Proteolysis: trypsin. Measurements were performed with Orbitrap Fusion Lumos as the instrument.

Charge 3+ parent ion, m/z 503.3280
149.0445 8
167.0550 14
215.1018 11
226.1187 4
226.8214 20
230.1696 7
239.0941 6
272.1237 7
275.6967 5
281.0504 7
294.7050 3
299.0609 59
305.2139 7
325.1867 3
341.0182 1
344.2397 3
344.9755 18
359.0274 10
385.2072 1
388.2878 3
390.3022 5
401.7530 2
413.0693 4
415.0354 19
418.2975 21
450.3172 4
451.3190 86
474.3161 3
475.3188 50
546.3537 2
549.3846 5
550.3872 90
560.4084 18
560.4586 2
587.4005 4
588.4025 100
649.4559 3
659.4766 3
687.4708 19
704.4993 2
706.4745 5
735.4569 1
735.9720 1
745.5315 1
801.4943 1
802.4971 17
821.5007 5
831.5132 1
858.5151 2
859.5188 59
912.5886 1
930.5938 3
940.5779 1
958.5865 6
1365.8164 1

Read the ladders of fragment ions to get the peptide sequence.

Precursor m/z 503.3280, charge 3+, neutral mass 1506.962 Da.

y series, read from the C-terminus, beginning at water plus a proton (19.018):
y1 451.3190: +432.3012 = K(+304.21)
y2 550.3872: +99.0682 = V
y3 649.4559: +99.0687 = V
y4 706.4745: +57.0186 = G
y5 821.5007: +115.0262 = D
Difference between MH+ and the last y ion: 686.47 = a gap, left open

b series read N-terminus first; origin at a proton (1.007):
b1 418.2975: +417.2902 = L/I with the terminal +304.21
b2 475.3188: +57.0213 = G
b3 588.4025: +113.0837 = L/I
b4 687.4708: +99.0683 = V
b5 802.4971: +115.0263 = D
b6 859.5188: +57.0217 = G
b7 958.5865: +99.0677 = V
MH+ - H2O - last b ion: 531.37 = possibly K(+304.21) + V

Spectrum assigned to (+304.21)-IGLVDGVVK(+304.21) (calc. 1506.963 Da). Caveat: nothing in these steps tells L from I.

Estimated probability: 99%
Peak annotations:
215.10: VD internal
272.12: VDG internal
275.70: y(2)++
305.21: tag ion
385.21: GLVD internal
390.30: a(1)
418.30: b(1)
451.32: y(1)
475.32: b(2)
550.39: y(2)
560.41: a(3)
588.40: b(3)
649.46: y(3)
659.48: a(4)
687.47: b(4)
706.47: y(4)
802.50: b(5)
821.50: y(5)
859.52: b(6)
930.59: a(7)
940.58: b(7)-H2O
958.59: b(7)